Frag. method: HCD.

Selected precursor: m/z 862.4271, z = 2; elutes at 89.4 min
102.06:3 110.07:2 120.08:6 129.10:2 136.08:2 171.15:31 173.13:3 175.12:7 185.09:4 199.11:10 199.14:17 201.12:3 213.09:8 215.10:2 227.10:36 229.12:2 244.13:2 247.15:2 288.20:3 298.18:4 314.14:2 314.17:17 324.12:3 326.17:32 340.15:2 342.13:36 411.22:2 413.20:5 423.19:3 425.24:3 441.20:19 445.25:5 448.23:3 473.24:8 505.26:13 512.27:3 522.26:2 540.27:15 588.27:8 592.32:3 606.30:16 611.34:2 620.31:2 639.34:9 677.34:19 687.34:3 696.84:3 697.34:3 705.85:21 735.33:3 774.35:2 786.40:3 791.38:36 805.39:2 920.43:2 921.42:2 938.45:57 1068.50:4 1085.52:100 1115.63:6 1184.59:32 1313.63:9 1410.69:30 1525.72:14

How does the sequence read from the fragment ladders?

Precursor (2+) at m/z 862.4271: neutral mass 1722.840 Da.

Take water plus a proton (19.018) as the start and read the y series from the C-terminus:
y1 175.12: +156.10 = R
y2 288.20: +113.08 = L/I
y3 448.23: +160.03 = C(+57.02)
y4 505.26: +57.03 = G
y5 606.30: +101.04 = T
y6 677.34: +71.04 = A
y7 791.38: +114.04 = N
y8 938.45: +147.07 = F
y9 1085.52: +147.07 = F
y10 1184.59: +99.07 = V
y11 1313.63: +129.04 = E
y12 1410.69: +97.06 = P
y13 1525.72: +115.03 = D
Subtract the last y ion from the whole peptide (MH+): 198.13 = perhaps V + V

b ions, from the N-terminus, starting at a proton (1.007):
b2 199.14: +198.13 = perhaps V + V
b3 314.17: +115.03 = D
b4 411.22: +97.05 = P
b5 540.27: +129.05 = E
b6 639.34: +99.07 = V
b7 786.40: +147.06 = F

Combined: [198.13 Da]DPEVFFNATGC[Carbamidomethyl]LR. These steps give only the mass of each gap. I and L are not distinguished.

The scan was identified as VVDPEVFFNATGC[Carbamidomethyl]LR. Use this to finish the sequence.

198.13: VV, 198.137 by calculation
Peptide mass: 1722.840 Da (calculated).

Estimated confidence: 99%
Identified fragments: 175.12: y1, 288.20: y2, 448.23: y3, 505.26: y4, 606.30: y5, 677.34: y6, 791.38: y7, 938.45: y8, 1085.52: y9, 1184.59: y10, 1313.63: y11, 1410.69: y12, 705.85: y12²⁺, 1525.72: y13, 199.14: b2, 314.17: b3, 411.22: b4, 540.27: b5, 639.34: b6, 786.40: b7, 774.35: y7-NH3, 921.42: y8-NH3, 1068.50: y9-NH3, 696.84: y12-H2O²⁺, 697.34: y12-NH3²⁺, 522.26: b5-H2O, 171.15: a2, 512.27: a5, 611.34: a6, 185.09: int. DP-CO, 199.11: int. PE-CO, 201.12: int. EV-CO, 213.09: int. DP, 215.10: int. VD, 227.10: int. PE, 229.12: int. EV, 247.15: int. VF, 324.12: int. DPE-H2O, 326.17: int. PEV, 342.13: int. DPE, 441.20: int. VDPE, 473.24: int. PEVF, 620.31: int. PEVFF, 102.06: imm. E, 120.08: imm. F